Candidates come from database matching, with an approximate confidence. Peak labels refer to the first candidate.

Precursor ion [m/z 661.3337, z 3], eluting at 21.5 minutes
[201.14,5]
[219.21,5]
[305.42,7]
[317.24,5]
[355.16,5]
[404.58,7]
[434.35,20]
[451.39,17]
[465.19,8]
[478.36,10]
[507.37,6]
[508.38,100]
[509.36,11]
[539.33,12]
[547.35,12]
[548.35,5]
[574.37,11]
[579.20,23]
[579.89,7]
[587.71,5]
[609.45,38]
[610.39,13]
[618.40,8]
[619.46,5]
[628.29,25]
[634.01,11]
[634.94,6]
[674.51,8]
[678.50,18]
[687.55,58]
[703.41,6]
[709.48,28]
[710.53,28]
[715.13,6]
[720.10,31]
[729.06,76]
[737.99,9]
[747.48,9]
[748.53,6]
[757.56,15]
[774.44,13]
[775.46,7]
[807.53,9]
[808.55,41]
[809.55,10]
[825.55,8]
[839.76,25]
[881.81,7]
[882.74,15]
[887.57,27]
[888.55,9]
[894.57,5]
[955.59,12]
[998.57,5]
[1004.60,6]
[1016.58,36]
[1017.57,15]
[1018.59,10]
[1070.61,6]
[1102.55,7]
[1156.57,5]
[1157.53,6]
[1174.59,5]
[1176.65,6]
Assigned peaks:
451.39	y1 +K(itraq8)
508.38	y2 +G
609.45	y3 +T
305.42	y3(2+)
710.53	y4 +T
825.55	y5 +D
1174.59	y8 +M(ox)DS
539.33	b2 +(itraq8)-SM(ox)
709.48	b4 +VA
808.55	b5 +V
955.59	b6 +M(ox)
478.36	b6(2+)
1070.61	b7 +D
1157.53	b8 +S
687.55	b10(2+) +DT
737.99	b11(2+) +T
434.35	y1-NH3
807.53	y5-H2O
894.57	y6-H2O
1156.57	y8-H2O
678.50	b10-H2O(2+)
729.06	b11-H2O(2+)
757.56	b12-H2O(2+)
509.36	y2 isotope
809.55	b5 isotope
ID: (itraq8)-SM(ox)VAVM(ox)DSDTTGK(itraq8)
Confidence in the match: probable
Elemental formula: C67[13C]14H140N20[15N]2O30S2 | Precursor error: -8.3 ppm | Matched intensity: 57% | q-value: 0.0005 | Measured neutral mass: 1980.979 Da | Stretches of unproven order: S1-M2, V3-A4

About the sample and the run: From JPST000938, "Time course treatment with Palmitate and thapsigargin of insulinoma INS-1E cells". Taxonomy: Rattus rattus. Sample details: material: INS-1E insulinoma cells; strain: INS-1E. Peptides were generated by digestion with trypsin. The fragmentation method was CID, and the measurements were made on LTQ Orbitrap Velos. Low-resolution MS/MS; allow 0.5 m/z on fragment masses.